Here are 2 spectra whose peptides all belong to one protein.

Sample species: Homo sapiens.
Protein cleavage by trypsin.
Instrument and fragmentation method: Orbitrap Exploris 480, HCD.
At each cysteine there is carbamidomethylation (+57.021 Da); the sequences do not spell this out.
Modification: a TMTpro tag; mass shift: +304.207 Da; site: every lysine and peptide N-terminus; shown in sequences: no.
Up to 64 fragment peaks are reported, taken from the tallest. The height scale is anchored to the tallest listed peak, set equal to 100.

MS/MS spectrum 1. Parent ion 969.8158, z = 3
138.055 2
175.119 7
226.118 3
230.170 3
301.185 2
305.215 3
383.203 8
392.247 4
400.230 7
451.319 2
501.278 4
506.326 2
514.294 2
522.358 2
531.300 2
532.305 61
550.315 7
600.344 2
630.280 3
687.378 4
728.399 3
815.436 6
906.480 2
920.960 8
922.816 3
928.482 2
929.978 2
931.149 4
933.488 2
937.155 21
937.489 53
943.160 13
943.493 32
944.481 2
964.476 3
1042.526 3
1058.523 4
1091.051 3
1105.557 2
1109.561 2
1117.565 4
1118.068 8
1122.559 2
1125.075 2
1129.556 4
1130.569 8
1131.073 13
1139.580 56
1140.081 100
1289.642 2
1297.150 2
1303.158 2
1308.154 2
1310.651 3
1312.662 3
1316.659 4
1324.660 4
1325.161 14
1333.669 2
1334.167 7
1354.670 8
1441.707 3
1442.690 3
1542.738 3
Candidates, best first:
  SGT[Phospho]PPRQGSITSPQANEQSVTPQR [0.95]
Assigned peaks: 1140.08 y21²⁺ M+1; 532.31 b3-H3PO4; 1139.58 y21²⁺; 937.49 precursor-H3PO4³⁺ M+1; 937.16 precursor-H3PO4³⁺; 1131.07 y21-NH3²⁺; 383.20 y3-NH3; 1354.67 y12; 1130.57 y21-H2O²⁺; 175.12 y1; 400.23 y3; 815.44 y7; 1129.56 y10; 501.28 y4; 392.25 b1; 687.38 y6; 1058.52 y9; 630.28 b3; 1542.74 y14; 1441.71 y13; 964.48 y18²⁺; 728.40 b12-H3PO4²⁺; 1042.53 y19²⁺; 305.22 whole tag; 1091.05 y20²⁺; 226.12 internal-PQ; 944.48 y8; 1105.56 b19-H3PO4²⁺; 933.49 b16-H3PO4²⁺; 600.34 y5

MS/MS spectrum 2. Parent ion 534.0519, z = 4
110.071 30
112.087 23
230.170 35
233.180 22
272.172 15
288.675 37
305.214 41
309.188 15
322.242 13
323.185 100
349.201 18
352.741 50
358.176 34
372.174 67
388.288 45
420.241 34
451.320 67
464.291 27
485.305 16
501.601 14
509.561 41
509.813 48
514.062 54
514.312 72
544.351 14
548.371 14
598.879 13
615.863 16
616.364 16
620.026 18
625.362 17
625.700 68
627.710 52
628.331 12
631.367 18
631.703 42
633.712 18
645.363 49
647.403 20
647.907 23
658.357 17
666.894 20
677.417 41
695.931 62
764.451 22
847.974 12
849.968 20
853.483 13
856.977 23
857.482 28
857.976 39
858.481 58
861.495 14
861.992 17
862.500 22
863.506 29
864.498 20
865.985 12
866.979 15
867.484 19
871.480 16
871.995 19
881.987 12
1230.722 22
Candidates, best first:
  DRS[Phospho]PPKSPEK [0.99]
Assigned peaks: 323.19 b3-H3PO4²⁺; 451.32 y1; 372.17 b3²⁺; 695.93 y7²⁺; 645.36 b3-H3PO4; 509.81 precursor-H3PO4⁴⁺ M+1; 305.21 whole tag; 509.56 precursor-H3PO4⁴⁺; 677.42 y3; 288.68 b2²⁺; 420.24 b1; 857.48 y9²⁺; 464.29 y7³⁺; 112.09 imm. R-NH3; 647.91 y6²⁺ M+1; 764.45 y4; 647.40 y6²⁺; 598.88 y5²⁺

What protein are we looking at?
Serine/arginine repetitive matrix protein 2 (SRRM2, Q9UQ35).